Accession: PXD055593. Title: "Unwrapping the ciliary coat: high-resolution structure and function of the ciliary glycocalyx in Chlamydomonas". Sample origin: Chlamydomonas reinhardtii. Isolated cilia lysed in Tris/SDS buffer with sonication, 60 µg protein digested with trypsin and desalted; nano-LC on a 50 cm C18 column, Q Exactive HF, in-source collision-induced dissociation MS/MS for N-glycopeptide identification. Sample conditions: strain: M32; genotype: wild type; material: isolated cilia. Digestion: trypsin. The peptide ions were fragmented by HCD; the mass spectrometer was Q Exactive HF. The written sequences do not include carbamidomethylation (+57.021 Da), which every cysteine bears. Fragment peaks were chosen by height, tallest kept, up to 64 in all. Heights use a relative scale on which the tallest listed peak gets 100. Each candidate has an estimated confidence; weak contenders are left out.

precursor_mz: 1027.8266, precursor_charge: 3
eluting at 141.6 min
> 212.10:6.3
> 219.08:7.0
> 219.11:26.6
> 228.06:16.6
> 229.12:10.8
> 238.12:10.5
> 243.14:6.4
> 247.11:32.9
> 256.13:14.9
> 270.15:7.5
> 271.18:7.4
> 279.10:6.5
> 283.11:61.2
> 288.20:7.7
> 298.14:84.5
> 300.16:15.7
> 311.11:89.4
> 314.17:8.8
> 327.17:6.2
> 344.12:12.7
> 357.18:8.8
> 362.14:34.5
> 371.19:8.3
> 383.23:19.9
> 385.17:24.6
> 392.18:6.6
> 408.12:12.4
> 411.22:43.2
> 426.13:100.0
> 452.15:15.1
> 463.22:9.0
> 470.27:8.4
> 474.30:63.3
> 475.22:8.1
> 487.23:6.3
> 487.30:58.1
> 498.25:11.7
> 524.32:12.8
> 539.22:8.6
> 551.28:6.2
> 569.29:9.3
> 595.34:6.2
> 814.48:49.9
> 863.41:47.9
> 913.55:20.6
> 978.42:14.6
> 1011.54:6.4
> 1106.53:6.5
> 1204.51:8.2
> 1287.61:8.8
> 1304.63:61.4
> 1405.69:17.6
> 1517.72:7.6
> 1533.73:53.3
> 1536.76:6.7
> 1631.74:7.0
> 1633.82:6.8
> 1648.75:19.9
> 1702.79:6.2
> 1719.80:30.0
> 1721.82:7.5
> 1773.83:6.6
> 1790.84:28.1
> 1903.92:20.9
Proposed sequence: M[+15.9949]YDLAASPAEILAADGATPTKDNCDSVIR
Probability correct: 99%
Other contenders: none close
Formula: C129H209N35O48S2
Theoretical neutral mass: 3080.4431 Da
Bond coverage: 15 of 28
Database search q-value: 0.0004
Stretches of unproven order: M1-Y2, A5-I11, G16-A17, P19-T20, N23-D25, S26-V27, I28-R29
Fragment ions: 288.20 y2, 474.30 y4, 863.41 y7, 978.42 y8, 1106.53 y9, 1304.63 y11, 1405.69 y12, 1533.73 y14, 1648.75 y15, 1719.80 y16, 1790.84 y17, 1903.92 y18, 311.11 b2, 426.13 b3, 539.22 b4, 271.18 y2-NH3, 1287.61 y11-NH3, 1631.74 y15-NH3, 247.11 b2-CH4SO, 362.14 b3-CH4SO, 408.12 b3-H2O, 475.22 b4-CH4SO, 283.11 a2, 229.12 internal DL, 238.12 internal ASP-H2O, 243.14 internal EI, 256.13 internal ASP, 270.15 internal ATP, 279.10 internal YD, 298.14 internal PAE, 300.16 internal DLA, 314.17 internal AEI, 327.17 internal AASP, 371.19 internal DLAA, 385.17 internal SPAE, 392.18 internal YDL, 411.22 internal PAEI, 463.22 internal YDLA, 595.34 internal PAEILA